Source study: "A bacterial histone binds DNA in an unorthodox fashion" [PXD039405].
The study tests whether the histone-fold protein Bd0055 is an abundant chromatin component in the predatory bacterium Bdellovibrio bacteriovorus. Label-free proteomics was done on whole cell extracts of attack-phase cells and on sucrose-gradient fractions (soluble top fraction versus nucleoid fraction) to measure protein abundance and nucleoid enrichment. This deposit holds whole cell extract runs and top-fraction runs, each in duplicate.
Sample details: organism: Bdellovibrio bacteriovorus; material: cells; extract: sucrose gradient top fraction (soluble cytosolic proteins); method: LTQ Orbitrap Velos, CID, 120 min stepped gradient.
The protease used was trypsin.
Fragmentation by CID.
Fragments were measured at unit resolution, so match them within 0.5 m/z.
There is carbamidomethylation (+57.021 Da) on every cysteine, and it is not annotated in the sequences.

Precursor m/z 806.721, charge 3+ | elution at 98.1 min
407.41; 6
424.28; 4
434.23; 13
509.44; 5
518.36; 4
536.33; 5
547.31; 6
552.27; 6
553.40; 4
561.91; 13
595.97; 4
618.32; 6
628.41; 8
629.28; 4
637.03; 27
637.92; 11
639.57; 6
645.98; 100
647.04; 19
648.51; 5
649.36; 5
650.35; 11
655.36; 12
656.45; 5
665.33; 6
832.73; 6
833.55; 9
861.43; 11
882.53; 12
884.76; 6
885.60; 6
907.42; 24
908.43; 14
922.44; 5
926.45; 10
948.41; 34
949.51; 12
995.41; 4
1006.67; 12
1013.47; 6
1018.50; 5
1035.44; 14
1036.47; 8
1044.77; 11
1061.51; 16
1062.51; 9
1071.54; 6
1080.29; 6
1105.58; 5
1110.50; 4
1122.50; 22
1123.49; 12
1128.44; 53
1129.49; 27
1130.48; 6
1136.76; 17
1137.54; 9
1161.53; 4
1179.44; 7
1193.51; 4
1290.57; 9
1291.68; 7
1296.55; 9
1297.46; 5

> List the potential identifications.
DSKPNIVGDSDPASQQENEFLK
How sure: firm, 99%

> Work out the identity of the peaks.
{"y4": 536.33, "y5": 650.35, "y7": 907.42, "y8": 1035.44, "y9": 1122.50, "y9^2": 561.91, "y10": 1193.51, "y11": 1290.57, "y11^2": 645.98, "y16^2": 882.53, "y19^2": 1044.77, "b6": 655.36, "b9": 926.45, "b10": 1013.47, "b11": 1128.44, "b13": 1296.55, "b19^2": 1006.67, "b21^2": 1136.76, "y8-17": 1018.50, "y9-17": 1105.58, "y11-18^2": 637.03, "b10-18": 995.41, "b11-18": 1110.50, "b6 iso1": 656.45, "y8 iso1": 1036.47, "y9 iso1": 1123.49, "b11 iso1": 1129.49, "y11 iso1": 1291.68, "b13 iso1": 1297.46}

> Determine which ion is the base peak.
That peak, m/z 645.98, is y11^2: the last 11 residues (PASQQENEFLK), charge 2+.